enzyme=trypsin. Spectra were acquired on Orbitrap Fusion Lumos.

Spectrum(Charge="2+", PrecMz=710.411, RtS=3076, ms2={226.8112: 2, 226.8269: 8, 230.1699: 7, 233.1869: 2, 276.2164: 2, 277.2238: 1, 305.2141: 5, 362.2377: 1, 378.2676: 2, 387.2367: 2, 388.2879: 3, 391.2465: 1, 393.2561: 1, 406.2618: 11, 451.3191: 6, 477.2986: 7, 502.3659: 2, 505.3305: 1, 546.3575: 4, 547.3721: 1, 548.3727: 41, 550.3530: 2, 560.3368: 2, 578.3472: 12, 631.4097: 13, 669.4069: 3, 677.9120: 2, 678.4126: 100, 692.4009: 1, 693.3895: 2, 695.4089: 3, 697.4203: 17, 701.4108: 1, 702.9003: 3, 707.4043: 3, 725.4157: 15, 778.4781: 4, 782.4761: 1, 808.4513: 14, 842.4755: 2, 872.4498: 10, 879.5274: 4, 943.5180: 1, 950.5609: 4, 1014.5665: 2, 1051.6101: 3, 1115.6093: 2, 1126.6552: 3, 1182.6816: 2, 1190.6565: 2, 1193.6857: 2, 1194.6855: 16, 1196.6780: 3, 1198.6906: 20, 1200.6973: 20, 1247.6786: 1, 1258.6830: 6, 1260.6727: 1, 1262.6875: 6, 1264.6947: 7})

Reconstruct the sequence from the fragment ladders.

The precursor is at m/z 710.411, its charge is 2+, and its neutral mass is 1418.807 Da.

y ladder (C-terminus first), start = water + proton (19.018):
y1 451.3191: +432.3013 = K(+304.21)
y2 548.3727: +97.0536 = P
y3 695.4089: +147.0362 = M(+15.99)
y4 842.4755: +147.0666 = F
y5 943.5180: +101.0425 = T
y6 1014.5665: +71.0485 = A
Last y ion to MH+: 405.25 = T with the terminal +304.21

In the b series, reading runs from the N-terminus and begins at a proton (1.007):
b1 406.2618: +405.2545 = T with the terminal +304.21
b2 477.2986: +71.0368 = A
b3 578.3472: +101.0486 = T
b4 725.4157: +147.0685 = F
b5 872.4498: +147.0341 = M(+15.99)
Taking water and the last b ion from MH+ leaves 529.35 = maybe K(+304.21) + P; order not shown

The peptide that matches is [+304.2071]-TATFM[+15.9949]PK[+304.2071], with a calculated mass of 1418.809 Da.

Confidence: 99%
Fragment matches:
* 305.2141 = whole tag
* 378.2676 = a1
* 406.2618 = b1
* 451.3191 = y1
* 477.2986 = b2
* 548.3727 = y2
* 550.3530 = a3
* 560.3368 = b3-H2O
* 578.3472 = b3
* 631.4097 = y3-CH4SO
* 678.4126 = precursor-CH4SO²⁺
* 695.4089 = y3
* 697.4203 = a4
* 701.4108 = precursor-H2O²⁺
* 707.4043 = b4-H2O
* 725.4157 = b4
* 778.4781 = y4-CH4SO
* 808.4513 = b5-CH4SO
* 842.4755 = y4
* 872.4498 = b5
* 879.5274 = y5-CH4SO
* 943.5180 = y5
* 950.5609 = y6-CH4SO
* 1014.5665 = y6